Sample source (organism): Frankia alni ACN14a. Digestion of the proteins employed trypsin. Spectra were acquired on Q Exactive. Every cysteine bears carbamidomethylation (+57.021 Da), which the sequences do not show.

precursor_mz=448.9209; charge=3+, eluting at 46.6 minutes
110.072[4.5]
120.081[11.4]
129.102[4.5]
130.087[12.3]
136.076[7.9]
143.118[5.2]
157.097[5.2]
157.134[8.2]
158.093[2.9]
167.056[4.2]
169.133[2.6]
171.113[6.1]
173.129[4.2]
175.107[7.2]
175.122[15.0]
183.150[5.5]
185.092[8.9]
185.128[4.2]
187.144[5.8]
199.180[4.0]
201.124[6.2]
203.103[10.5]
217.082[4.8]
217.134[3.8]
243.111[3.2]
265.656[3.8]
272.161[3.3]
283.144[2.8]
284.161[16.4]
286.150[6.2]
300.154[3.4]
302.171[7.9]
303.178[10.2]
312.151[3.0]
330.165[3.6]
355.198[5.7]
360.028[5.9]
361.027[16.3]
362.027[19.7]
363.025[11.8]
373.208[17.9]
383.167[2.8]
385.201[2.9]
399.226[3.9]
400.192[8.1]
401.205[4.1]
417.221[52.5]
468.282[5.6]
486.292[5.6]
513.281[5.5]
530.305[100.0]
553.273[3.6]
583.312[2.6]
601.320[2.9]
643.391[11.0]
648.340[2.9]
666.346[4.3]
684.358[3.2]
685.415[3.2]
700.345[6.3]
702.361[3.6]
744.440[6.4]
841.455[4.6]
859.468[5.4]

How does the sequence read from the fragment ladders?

The precursor is at m/z 448.9209, its charge is 3+, and its neutral mass is 1343.741 Da.

y fragments, read from the C-terminus, starting with one water and one proton (19.018):
y1 175.122: +156.104 = R
y2 303.178: +128.056 = Q
y3 417.221: +114.043 = N
y4 530.305: +113.084 = L/I
y5 643.391: +113.086 = L/I
y6 744.440: +101.049 = T
y7 859.468: +115.028 = D
Gap between the last y ion and the whole peptide (MH+): 485.28 = a gap that this step does not resolve

b series read N-terminus first; origin at a proton (1.007):
b2 203.103: +202.096 = a gap that may be A + M, or T + T (this step gives no order)
b3 302.171: +99.068 = V
b4 373.208: +71.037 = A
b5 486.292: +113.084 = L/I
b6 601.320: +115.028 = D
b7 702.361: +101.041 = T

So far the sequence reads [202.096 Da]VALDTLLNQR, with masses in place of the unread parts. I and L are not distinguished.

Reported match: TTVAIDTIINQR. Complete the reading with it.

202.096 = TT (calculated 202.095)
Calculated mass 1343.741 Da; observed 1343.741 Da.

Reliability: 99%
Annotated peaks:
143.118 → internal-VA-28
157.134 → internal-AI-28
158.093 → y1-17
171.113 → internal-VA
173.129 → internal-TV-28
175.107 → a2
175.122 → y1
185.092 → b2-18
185.128 → internal-AI
201.124 → internal-TV
203.103 → b2
217.082 → internal-DT
243.111 → internal-NQ
265.656 → y4^2
272.161 → internal-TVA
284.161 → b3-18
286.150 → y2-17
300.154 → internal-AID
302.171 → b3
303.178 → y2
330.165 → internal-IDT
355.198 → b4-18
373.208 → b4
399.226 → internal-VAID
400.192 → y3-17
401.205 → internal-AIDT
417.221 → y3
468.282 → b5-18
486.292 → b5
513.281 → y4-17
530.305 → y4
583.312 → b6-18
601.320 → b6
643.391 → y5
684.358 → b7-18
702.361 → b7
744.440 → y6
841.455 → y7-18
859.468 → y7